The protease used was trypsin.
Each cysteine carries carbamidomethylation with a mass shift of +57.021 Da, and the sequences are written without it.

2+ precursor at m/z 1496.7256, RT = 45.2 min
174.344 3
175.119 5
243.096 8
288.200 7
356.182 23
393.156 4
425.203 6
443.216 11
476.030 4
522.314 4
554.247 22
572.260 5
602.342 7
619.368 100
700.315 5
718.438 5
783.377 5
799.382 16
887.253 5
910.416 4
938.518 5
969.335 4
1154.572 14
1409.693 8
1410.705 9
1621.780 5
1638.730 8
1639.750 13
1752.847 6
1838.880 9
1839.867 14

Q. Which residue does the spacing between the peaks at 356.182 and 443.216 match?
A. It works out to 87.034, which fits serine (S) (residue mass 87.032).

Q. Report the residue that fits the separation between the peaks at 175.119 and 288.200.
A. The spacing comes out at 113.081. That corresponds to leucine or isoleucine (L/I), residue mass 113.084.

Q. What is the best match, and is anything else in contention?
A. [+42.0106]-AELSEQVQNLSINDNNENGYVPPHLR (confident)

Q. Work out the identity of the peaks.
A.
y1	175.119
b2	243.096
y2	288.200
b3	356.182
b4-18	425.203
b4	443.216
y4	522.314
b5-18	554.247
b5	572.260
y5-17	602.342
y5	619.368
b6	700.315
y6	718.438
b7	799.382
b8-17	910.416
y8	938.518
b10	1154.572
y12	1409.693
y12 isotope	1410.705
y16	1838.880

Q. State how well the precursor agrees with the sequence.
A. Since the calculated m/z is 1496.7234, the error works out to +1.5 ppm.